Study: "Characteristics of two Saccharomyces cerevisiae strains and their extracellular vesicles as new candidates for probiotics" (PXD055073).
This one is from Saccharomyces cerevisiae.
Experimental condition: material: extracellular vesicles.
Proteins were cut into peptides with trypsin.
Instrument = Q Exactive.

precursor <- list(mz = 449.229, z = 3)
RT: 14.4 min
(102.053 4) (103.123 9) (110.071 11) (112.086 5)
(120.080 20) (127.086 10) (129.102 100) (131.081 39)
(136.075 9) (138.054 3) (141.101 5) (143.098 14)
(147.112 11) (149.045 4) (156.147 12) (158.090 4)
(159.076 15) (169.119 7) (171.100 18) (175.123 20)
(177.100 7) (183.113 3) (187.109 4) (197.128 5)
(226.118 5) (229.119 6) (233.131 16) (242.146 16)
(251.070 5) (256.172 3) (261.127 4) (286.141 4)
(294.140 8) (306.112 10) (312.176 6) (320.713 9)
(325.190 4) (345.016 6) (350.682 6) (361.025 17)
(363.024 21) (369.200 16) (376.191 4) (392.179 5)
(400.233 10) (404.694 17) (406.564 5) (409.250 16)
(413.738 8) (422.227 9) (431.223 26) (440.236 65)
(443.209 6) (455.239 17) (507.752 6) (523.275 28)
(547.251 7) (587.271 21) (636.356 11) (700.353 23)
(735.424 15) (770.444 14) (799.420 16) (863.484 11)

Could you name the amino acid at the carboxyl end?
Residue: arginine (R).

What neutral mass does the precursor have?
With 1.00728 as the proton mass, (m/z − 1.00728) × 3 = 1344.665 Da.

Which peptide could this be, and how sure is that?
SAM[+15.9949]IQVLM[+15.9949]AGHR, confident

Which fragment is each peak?
312.18: y(2); 369.20: y(3); 440.24: y(4); 587.27: y(5); 294.14: y(5)^2; 700.35: y(6); 350.68: y(6)^2; 799.42: y(7); 159.08: b(2); 306.11: b(3); 547.25: b(5); 158.09: y(1)-17; 422.23: y(4)-18; 523.28: y(5)-64; 636.36: y(6)-64; 735.42: y(7)-64; 863.48: y(8)-64; 131.08: a(2); 110.07: imm H; 112.09: imm R-17